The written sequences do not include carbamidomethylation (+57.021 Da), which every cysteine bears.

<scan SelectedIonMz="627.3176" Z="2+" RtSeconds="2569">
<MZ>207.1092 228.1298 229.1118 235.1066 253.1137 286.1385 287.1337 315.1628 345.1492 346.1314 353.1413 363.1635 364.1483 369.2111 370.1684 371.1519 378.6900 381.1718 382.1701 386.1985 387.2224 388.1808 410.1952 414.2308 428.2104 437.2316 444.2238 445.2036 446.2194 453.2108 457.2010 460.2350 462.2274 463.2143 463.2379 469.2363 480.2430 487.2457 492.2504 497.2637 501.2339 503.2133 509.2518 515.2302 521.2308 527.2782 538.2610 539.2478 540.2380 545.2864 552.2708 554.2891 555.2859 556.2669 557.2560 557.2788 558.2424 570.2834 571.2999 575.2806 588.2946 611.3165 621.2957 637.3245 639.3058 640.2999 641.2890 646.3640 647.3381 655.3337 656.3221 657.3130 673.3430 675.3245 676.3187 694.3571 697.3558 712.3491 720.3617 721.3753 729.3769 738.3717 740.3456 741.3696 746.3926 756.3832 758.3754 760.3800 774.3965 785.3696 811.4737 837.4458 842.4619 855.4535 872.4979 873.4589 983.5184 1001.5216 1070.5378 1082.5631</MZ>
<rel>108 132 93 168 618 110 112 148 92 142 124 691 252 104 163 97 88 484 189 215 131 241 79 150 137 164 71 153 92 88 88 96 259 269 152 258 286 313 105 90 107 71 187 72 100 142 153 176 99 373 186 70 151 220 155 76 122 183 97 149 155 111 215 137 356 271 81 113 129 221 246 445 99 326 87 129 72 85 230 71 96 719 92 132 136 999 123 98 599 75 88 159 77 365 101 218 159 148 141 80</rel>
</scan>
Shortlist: {"VTQGTTSVVQSF": "99%"}
Elemental formula: C54H88N14O20
Mass error: -7.4 ppm
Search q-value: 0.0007
Neutral mass: 1252.621 Da
Peak labels:
228.13 int. VQ
235.11 y2-H2O
253.11 y2
287.13 int. TQG
315.16 int. VQS
363.16 y3-H2O
364.15 y3-NH3
381.17 y3
386.20 b4
387.22 int. TSVV
388.18 int. TQGT
414.23 int. SVVQ
462.23 y4-H2O
463.21 y4-NH3
469.24 b5-H2O
480.24 y4
487.25 b5
570.28 b6-H2O
588.29 b6
657.31 b7-H2O
675.32 b7
746.39 a8
756.38 b8-H2O
774.40 b8
855.45 b9-H2O
873.46 b9
983.52 b10-H2O
1001.52 b10
1070.54 b11-H2O

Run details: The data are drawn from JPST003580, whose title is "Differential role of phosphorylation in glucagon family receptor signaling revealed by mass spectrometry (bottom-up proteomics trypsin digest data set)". In terms of species, the sample is from Homo sapiens. The study asks which C-terminal tail residues of glucagon-family class B1 GPCRs (GCGR, GIPR, GLP-1R) become phosphorylated after agonist stimulation. In this bottom-up dataset, HEK293-derived cells transiently expressing FLAG-tagged GCGR or GIPR were stimulated for 10 min with 1 µM native peptide agonist or DMSO vehicle. In a further GCGR experiment, cells were treated with a biotinylated agonist or antagonist and the receptor was enriched on streptavidin. Receptors were immunoprecipitated or enriched and digested with trypsin for phosphopeptide quantification. Recorded for this sample: strain: FreeStyle 293-F; material: cells; treatment: vehicle (DMSO); time: 10 min. The digestion used trypsin.